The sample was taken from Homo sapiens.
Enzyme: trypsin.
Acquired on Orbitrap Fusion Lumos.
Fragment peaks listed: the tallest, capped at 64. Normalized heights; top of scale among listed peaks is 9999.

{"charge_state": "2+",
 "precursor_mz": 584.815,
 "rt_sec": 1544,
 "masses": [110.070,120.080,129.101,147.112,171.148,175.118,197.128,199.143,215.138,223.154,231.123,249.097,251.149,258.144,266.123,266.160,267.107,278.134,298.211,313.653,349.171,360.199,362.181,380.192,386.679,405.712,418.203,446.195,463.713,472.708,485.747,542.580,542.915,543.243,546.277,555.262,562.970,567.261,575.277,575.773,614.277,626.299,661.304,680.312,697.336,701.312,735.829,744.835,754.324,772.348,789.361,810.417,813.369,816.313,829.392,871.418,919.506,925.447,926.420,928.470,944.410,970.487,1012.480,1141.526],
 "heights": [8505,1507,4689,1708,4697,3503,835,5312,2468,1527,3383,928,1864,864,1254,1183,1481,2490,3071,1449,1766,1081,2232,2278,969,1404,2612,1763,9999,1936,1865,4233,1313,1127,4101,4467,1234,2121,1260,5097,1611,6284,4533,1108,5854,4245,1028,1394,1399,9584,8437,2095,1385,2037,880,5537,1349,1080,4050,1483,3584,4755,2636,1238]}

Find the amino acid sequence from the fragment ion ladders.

Precursor m/z = 584.815, charge = 2+, neutral mass = 1167.615 Da.

y ions in order from the C-terminus, measured from water plus a proton (19.018):
y1 175.118: +156.100 = R
y? 543.243: +368.125 = a gap, left open
y? 614.277: +71.034 = A
y? 701.312: +87.035 = S
y? 772.348: +71.036 = A
y? 871.418: +99.070 = V
y? 970.487: +99.069 = V
Remainder from the last y ion to MH+: 198.14 = maybe V + V

b series, N-terminal end first, starting from the mass of a proton (1.007):
b2 199.143: +198.136 = maybe V + V
b3 298.211: +99.068 = V

What the steps support is [gap 198.136]VVASA[gap 368.125]R; they leave the rest open.

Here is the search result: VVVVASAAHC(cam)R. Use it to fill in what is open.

198.136 = VV (calculated 198.137)
368.125 = AHC(cam) (calculated 368.127)
Whole peptide: calculated 1167.618 Da, measured 1167.615.

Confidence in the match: 0.99
Matched peaks: {"y7+": 772.348, "H immonium": 110.070, "y8+": 871.418, "b2+": 199.143, "y9+": 970.487, "a2+": 171.148, "y6+": 701.312, "y1+": 175.118, "b3+": 298.211, "y9++": 485.747, "y5+": 614.277, "y4+": 543.243, "y7++": 386.679, "int VAS": 258.144}
Probable co-eluting peptide: KHEAFESDLAAHQDR, 3+, precursor 585.28. Ions: b2+ 266.160, y3+ 418.203, y4+ 555.262, y5+ 626.299, y6+ 697.336, y7+ 810.417, y8+ 925.447, b8+ 944.410, y9+ 1012.480, y10+ 1141.526